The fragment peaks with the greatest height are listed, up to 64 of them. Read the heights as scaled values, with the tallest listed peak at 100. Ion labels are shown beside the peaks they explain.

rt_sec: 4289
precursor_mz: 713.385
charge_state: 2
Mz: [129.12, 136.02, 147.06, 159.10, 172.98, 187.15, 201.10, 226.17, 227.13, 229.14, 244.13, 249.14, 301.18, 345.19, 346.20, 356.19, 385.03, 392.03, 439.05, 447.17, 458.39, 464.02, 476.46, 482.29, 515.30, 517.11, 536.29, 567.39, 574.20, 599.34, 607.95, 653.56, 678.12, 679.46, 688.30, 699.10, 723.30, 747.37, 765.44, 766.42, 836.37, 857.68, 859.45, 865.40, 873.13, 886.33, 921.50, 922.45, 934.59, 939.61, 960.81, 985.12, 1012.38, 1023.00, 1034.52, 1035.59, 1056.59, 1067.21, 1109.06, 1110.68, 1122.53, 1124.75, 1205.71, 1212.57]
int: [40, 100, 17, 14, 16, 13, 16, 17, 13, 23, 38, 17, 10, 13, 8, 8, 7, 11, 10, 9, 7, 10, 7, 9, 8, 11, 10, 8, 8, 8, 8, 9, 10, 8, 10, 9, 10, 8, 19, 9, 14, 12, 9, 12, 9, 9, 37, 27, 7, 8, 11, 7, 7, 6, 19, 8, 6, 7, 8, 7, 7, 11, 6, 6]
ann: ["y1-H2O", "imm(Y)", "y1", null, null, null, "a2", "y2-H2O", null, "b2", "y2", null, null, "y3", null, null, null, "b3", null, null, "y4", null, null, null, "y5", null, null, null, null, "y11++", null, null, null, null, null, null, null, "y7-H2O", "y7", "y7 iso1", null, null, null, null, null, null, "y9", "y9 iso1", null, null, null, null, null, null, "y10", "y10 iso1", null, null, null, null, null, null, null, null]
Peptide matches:
* LDYLGVSYGLTPK - 99%
PTMs: none | Chemical formula: C67H104N14O20 | Theoretical neutral mass: 1424.7551 Da | Intensity explained: 50% | Neutral mass: 1424.755 Da

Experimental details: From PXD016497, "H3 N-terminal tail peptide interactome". Sample from Xenopus laevis. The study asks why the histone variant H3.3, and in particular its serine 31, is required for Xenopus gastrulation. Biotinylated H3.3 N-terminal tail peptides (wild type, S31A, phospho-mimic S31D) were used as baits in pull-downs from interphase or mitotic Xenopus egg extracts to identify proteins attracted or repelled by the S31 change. Sample conditions: material: egg extract; extract: biotinylated H3.3 N-terminal tail peptide pull-down, streptavidin beads. The enzyme used for digestion was trypsin. Acquisition: HCD on Orbitrap Fusion. MS2 resolution: low (0.5 m/z tolerance).